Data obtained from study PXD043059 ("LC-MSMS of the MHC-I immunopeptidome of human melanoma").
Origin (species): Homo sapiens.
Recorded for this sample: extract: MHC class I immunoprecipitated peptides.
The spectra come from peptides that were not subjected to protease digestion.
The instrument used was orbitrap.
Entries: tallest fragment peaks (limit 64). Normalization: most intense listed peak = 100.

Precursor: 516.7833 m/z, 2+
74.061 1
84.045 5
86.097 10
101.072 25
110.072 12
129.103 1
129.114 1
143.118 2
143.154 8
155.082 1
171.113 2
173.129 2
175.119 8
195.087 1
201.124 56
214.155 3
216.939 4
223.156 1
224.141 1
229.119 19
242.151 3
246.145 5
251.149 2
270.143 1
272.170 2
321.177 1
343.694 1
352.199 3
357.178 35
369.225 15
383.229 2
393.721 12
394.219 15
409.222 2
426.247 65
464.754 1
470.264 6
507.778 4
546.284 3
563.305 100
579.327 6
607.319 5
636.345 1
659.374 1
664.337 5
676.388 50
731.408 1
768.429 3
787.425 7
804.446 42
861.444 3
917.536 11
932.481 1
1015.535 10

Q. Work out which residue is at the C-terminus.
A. Proline [P].

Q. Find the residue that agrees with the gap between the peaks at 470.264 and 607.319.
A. Measured gap 137.055 versus residue mass 137.059: a match to histidine (H).

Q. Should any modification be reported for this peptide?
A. Modifications to report: none.

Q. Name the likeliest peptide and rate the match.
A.
  EVAGLHGPRP, 99%

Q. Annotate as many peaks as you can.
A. imm. E-H2O at 84.045, imm. L/I at 86.097, imm. H at 110.072, imm. R at 129.114, int. VA-CO at 143.118, int. GP at 155.082, int. VA at 171.113, int. HG at 195.087, a2 at 201.124, int. LH-CO at 223.156, b2 at 229.119, int. AGL at 242.151, int. LH at 251.149, y2 at 272.170, y3-NH3 at 352.199, b4 at 357.178, y3 at 369.225, y8-NH3++ at 394.219, y4-NH3 at 409.222, y4 at 426.247, b5 at 470.264, prec-H2O++ at 507.778, y5-NH3 at 546.284, y5 at 563.305, a6 at 579.327, b6 at 607.319, a7 at 636.345, b7 at 664.337, y6 at 676.388, y8-NH3 at 787.425, y8 at 804.446

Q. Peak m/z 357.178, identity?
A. m/z 357.178 is due to b4, that is, the first 4 residues (EVAG), charge 1+.

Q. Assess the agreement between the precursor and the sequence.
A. Against the calculated m/z of 516.7829, the error is +0.8 ppm.

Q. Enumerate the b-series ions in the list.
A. b2, b4, b5, b6 and b7.

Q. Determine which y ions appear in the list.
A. y2, y3, y4, y5, y6 and y8.